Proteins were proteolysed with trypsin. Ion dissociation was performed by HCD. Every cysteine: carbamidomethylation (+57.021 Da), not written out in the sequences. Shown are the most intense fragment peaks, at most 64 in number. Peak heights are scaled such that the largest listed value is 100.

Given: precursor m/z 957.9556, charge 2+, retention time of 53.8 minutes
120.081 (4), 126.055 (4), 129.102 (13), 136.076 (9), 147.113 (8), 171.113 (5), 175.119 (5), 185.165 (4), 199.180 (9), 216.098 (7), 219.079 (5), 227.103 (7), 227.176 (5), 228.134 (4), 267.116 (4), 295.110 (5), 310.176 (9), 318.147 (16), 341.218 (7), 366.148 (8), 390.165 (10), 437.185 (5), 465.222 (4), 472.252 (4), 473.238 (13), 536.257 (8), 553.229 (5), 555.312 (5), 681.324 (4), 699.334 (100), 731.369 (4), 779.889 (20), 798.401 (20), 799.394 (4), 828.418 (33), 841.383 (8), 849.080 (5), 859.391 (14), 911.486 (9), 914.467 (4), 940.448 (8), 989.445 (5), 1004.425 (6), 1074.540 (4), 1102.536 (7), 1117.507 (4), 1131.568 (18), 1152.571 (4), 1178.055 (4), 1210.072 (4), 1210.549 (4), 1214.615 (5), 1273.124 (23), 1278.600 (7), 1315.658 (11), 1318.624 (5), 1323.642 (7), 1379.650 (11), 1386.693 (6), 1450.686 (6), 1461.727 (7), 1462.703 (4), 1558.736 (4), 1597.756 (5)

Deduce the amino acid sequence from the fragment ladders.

Taking the precursor at m/z 957.9556 with its charge of 2+, we get a neutral mass of 1913.897 Da.

The y-ion series, read from the C-terminus, with a start of 19.018 (water plus a proton):
y1 147.113: +128.095 = K
y2 310.176: +163.063 = Y
y3 473.238: +163.062 = Y
y5 699.334: +226.096 = a gap that may be E + P (this step gives no order)
y6 798.401: +99.067 = V
y7 911.486: +113.085 = L/I
y8 1074.540: +163.054 = Y
y9 1131.568: +57.028 = G
y10 1278.600: +147.032 = M(+15.99)
y11 1379.650: +101.050 = T
y12 1450.686: +71.036 = A
y13 1597.756: +147.070 = F
From the end of the y ladder to the whole peptide (MH+): 317.15 = a gap that this step does not resolve

b series, reading in from the N-terminus, initial value a proton (1.007):
b2 171.113: +170.106 = a gap that may be A + V, or G + L/I (this step gives no order)
b3 318.147: +147.034 = M(+15.99)
b4 465.222: +147.075 = F
b5 536.257: +71.035 = A
b? 1004.425: +468.168 = a gap that this step does not resolve
b? 1117.507: +113.082 = L/I

Reading, N- to C-terminus: {170.106}M[Oxidation]FATM[Oxidation]GYLV{226.096}YYK (unresolved stretches are given as masses). Any L could be I.

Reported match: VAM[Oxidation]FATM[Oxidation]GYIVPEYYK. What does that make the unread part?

170.106: VA, 170.106 by calculation
226.096: PE, 226.095 by calculation
Total: 1913.894 Da calculated, 1913.897 Da from the precursor.

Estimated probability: 0.99
Peaks accounted for: 699.334 y5, 798.401 y6, 1131.568 y9, 318.147 b3, 473.238 y3, 129.102 y1-H2O, 1379.650 y11, 1315.658 y11-CH4SO, 390.165 internal-PEY, 136.076 imm. Y, 911.486 y7, 310.176 y2, 147.113 y1, 366.148 internal-AM[Oxidation]F, 536.257 b5, 1278.600 y10, 227.103 internal-PE, 1450.686 y12, 1386.693 y12-CH4SO, 1004.425 b9, 437.185 internal-AM[Oxidation]FA, 171.113 b2, 553.229 internal-PEYY, 219.079 internal-AM[Oxidation], 295.110 internal-M[Oxidation]F, 1214.615 y10-CH4SO, 1597.756 y13, 465.222 b4, 1117.507 b10, 120.081 imm. F, 267.116 internal-M[Oxidation]F-CO, 1074.540 y8, 799.394 y13++, 681.324 y5-H2O, 472.252 b5-CH4SO, 1152.571 b11-CH4SO